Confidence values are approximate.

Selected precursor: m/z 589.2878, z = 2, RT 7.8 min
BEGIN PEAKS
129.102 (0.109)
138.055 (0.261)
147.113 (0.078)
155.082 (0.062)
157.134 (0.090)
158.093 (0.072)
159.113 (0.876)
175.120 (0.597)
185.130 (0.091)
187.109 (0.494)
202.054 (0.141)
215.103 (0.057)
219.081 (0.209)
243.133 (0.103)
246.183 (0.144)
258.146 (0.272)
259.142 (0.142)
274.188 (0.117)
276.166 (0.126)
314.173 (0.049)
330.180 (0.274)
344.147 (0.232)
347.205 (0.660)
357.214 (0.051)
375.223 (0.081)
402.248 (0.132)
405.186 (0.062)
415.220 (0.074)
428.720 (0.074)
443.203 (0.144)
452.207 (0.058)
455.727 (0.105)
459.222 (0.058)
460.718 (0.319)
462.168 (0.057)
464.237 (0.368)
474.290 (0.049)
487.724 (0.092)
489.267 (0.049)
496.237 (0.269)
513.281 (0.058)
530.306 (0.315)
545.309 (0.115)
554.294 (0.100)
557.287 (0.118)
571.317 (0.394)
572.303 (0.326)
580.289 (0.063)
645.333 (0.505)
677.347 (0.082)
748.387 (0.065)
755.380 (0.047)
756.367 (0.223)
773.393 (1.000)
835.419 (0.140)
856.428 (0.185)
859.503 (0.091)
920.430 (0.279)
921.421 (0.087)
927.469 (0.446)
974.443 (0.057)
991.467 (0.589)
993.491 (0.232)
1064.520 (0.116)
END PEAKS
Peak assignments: 158.093 -> y1-NH3 | 159.113 -> a2 | 175.120 -> y1 | 187.109 -> b2 | 219.081 -> AM[+15.9949] internal | 258.146 -> b3 | 274.188 -> y2 | 402.248 -> y3 | 405.186 -> b4 | 428.720 -> y7-CH4SO 2+ | 452.207 -> y7-NH3 2+ | 460.718 -> y7 2+ | 462.168 -> AM[+15.9949]QD internal | 464.237 -> y8-CH4SO 2+ | 487.724 -> y8-NH3 2+ | 496.237 -> y8 2+ | 513.281 -> y4-NH3 | 530.306 -> y4 | 557.287 -> precursor-CH4SO 2+ | 645.333 -> y5 | 755.380 -> y6-H2O | 756.367 -> y6-NH3 | 773.393 -> y6 | 856.428 -> y7-CH4SO | 920.430 -> y7 | 927.469 -> y8-CH4SO | 974.443 -> y8-NH3 | 991.467 -> y8
ID: SVAM[+15.9949]QDQQVR
Confidence: confident
Lower-ranked matches: none in contention
PTMs: oxidation on M4; Formula: C46H80N16O18S; Monoisotopic mass: 1176.5557 Da; Precursor mass error: +4.5 ppm; Share of listed intensity explained: 61%; Protein: Methyl-accepting chemotaxis protein (DVU_2738, Q727W6); Residues: 46-55
Probably mixed in: IAGTSASTGPSTK (2+, m/z 589.31): 147.113 -> y1 | 185.130 -> b2 | 489.267 -> y5 | 677.347 -> y7 | 748.387 -> y8 | 835.419 -> y9 | 993.491 -> y11 | 1064.520 -> y12

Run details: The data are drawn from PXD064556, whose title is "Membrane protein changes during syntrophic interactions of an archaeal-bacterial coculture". The study covers Nitratidesulfovibrio vulgaris str. Hildenborough and Methanococcus maripaludis S2. Sample conditions: material: whole cells; medium: CCMA medium, anaerobic, 37 °C; time: stationary phase. The protease used was trypsin. Setup: Orbitrap Exploris 480, HCD.